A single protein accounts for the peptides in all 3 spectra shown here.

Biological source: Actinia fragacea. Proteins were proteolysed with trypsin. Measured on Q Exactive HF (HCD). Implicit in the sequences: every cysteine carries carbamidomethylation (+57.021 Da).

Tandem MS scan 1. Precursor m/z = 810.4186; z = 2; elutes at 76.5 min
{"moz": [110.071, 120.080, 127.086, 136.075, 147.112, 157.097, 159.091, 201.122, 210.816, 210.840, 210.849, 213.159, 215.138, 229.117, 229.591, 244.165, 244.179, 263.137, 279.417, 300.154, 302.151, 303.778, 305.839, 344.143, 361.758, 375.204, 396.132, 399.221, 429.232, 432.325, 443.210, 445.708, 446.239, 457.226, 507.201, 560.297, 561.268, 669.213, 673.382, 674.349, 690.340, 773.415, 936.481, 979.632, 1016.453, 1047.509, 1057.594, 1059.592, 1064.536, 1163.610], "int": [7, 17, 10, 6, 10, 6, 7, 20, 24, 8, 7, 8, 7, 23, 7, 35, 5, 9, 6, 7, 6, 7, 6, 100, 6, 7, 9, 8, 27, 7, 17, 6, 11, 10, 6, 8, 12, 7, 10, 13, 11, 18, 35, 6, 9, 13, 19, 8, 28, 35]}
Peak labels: {"y1 +K": 147.112, "y2 +P": 244.165, "y3 +M": 375.204, "y4 +A": 446.239, "y5 +D": 561.268, "y6 +L": 674.349, "y7 +V": 773.415, "y8 +Y": 936.481, "y9 +Q": 1064.536, "y10 +V": 1163.610, "b2 +ID": 229.117, "b3 +D": 344.143, "b4 +I": 457.226, "y9-NH3": 1047.509, "a2": 201.122, "a4": 429.232, "int IV": 213.159, "int YV": 263.137, "int LDA": 300.154, "int VLDA": 399.221, "int DDIV": 443.210, "imm(Y)": 136.075}
Candidate sequences:
  IDDIVQYVLDAMPK (99%)

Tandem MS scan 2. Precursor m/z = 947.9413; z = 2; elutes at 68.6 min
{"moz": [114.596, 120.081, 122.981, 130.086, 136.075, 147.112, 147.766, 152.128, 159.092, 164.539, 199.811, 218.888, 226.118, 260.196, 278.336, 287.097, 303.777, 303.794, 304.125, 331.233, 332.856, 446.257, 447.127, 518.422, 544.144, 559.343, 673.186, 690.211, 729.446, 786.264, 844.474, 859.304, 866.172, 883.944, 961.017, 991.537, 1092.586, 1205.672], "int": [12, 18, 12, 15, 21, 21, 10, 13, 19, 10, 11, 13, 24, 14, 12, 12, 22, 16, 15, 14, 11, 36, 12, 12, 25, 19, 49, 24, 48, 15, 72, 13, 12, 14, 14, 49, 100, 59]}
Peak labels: {"y1 +K": 147.112, "y2 +I": 260.196, "y3 +A": 331.233, "y4 +D": 446.257, "y5 +I": 559.343, "y7 +GI": 729.446, "y8 +N(+0.98)": 844.474, "y9 +F": 991.537, "y10 +T": 1092.586, "y11 +L": 1205.672, "b4": 287.097, "b5 +C": 447.127, "b7 +NE": 690.211, "y1-NH3": 130.086, "b6-NH3": 544.144, "b7-NH3": 673.186, "b8-NH3": 786.264, "imm(F)": 120.081}
Candidate sequences:
  GGGDCNELTFN(+0.98)GIIDAIK (99%)

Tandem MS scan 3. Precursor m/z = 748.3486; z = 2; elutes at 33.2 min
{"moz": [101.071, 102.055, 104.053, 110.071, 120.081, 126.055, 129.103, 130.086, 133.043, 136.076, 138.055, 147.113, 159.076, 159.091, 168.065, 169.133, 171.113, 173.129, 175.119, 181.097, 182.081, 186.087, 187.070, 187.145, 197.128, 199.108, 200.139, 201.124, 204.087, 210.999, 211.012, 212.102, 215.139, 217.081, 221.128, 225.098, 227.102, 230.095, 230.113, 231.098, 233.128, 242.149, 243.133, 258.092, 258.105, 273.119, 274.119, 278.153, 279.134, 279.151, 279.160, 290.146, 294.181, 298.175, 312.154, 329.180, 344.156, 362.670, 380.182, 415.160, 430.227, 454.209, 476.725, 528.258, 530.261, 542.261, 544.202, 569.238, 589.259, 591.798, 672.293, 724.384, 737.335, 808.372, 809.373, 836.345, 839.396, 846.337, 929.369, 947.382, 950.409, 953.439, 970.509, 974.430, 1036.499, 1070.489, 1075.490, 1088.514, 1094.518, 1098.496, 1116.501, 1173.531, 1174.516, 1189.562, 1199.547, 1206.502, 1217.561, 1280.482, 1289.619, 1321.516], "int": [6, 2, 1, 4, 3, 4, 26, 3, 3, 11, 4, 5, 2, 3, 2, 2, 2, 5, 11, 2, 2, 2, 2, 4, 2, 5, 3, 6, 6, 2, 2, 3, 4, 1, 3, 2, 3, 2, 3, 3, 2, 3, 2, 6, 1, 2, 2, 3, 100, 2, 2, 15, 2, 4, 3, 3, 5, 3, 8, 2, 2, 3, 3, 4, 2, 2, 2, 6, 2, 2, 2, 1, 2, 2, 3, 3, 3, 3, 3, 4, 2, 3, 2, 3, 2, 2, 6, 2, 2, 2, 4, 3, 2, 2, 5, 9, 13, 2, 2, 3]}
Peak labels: {"y1 +Y": 182.081, "y2 +P": 279.134, "y3 +T": 380.182, "b5": 528.258, "b7 +PV": 724.384, "b8 +D": 839.396, "b10 +GG": 953.439, "b11 +Y": 1116.501, "b12 +T": 1217.561, "y9-H2O": 950.409, "b11-H2O": 1098.496, "b12-H2O": 1199.547, "a11": 1088.514, "a12": 1189.562, "int PVD": 312.154, "int PCPV": 454.209, "int PCPVD": 569.238, "int PVDGGY": 589.259, "imm(C(cam))": 133.043, "imm(Y)": 136.076}
Candidate sequences:
  AAKPCPVDGGYTPY (99%)

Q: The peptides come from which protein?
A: von Willebrand factor A domain-containing protein 7-like (LOC116305892, A0A6P8IX66, Actinia tenebrosa).

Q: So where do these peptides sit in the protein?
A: AAKPCPVDGGYTPY (163-176), IDDIVQYVLDAMPK (231-244), GGGDCNELTFNGIIDAIK (413-430).

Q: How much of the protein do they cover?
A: In residues: 46 of 835, or 6%.